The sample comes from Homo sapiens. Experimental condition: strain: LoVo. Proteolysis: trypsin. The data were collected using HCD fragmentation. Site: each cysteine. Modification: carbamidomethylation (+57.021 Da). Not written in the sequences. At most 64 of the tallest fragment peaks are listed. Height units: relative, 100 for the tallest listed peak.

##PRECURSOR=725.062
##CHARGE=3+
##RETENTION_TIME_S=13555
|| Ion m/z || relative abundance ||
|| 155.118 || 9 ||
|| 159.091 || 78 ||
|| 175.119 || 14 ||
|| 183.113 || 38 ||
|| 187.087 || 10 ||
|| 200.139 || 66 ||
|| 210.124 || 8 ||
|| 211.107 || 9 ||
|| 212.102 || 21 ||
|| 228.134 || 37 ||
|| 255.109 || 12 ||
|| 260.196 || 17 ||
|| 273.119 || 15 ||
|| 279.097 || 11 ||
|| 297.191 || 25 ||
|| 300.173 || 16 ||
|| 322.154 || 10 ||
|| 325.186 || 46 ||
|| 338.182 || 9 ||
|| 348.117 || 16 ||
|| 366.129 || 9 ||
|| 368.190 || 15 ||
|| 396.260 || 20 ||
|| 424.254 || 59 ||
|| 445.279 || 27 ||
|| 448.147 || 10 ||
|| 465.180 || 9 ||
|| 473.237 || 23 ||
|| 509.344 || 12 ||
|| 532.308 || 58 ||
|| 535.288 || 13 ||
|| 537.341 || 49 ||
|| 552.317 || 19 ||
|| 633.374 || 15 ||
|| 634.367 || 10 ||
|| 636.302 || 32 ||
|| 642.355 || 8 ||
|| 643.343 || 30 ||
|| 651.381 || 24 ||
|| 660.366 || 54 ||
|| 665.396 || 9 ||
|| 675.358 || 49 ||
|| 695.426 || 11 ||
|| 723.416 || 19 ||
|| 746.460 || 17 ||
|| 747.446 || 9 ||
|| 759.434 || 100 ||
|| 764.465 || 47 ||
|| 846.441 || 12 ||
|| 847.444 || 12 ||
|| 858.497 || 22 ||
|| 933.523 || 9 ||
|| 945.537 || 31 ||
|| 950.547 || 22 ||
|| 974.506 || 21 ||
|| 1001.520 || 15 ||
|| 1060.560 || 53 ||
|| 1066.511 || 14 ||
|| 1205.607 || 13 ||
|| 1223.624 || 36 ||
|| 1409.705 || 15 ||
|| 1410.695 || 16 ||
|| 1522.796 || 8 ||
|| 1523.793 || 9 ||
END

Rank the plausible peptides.
QVPGGLVLWYDSVVQSGQLK
Certainty: 99%

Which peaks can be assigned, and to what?
260.20	y2
445.28	y4
532.31	y5
660.37	y6
759.43	y7
858.50	y8
945.54	y9
1060.56	y10
1223.62	y11
1409.71	y12
1522.80	y13
228.13	b2
325.19	b3
552.32	b6
651.38	b7
764.47	b8
950.55	b9
642.36	y6-H2O
643.34	y6-NH3
1205.61	y11-H2O
210.12	b2-H2O
211.11	b2-NH3
535.29	b6-NH3
633.37	b7-H2O
746.46	b8-H2O
747.45	b8-NH3
933.52	b9-NH3
200.14	a2
297.19	a3
212.10	internal PGG
255.11	internal QSG-H2O
273.12	internal QSG
279.10	internal YD
348.12	internal YDS-H2O
366.13	internal YDS
424.25	internal PGGLV
537.34	internal PGGLVL
159.09	Imm-W
1523.79	y13 iso1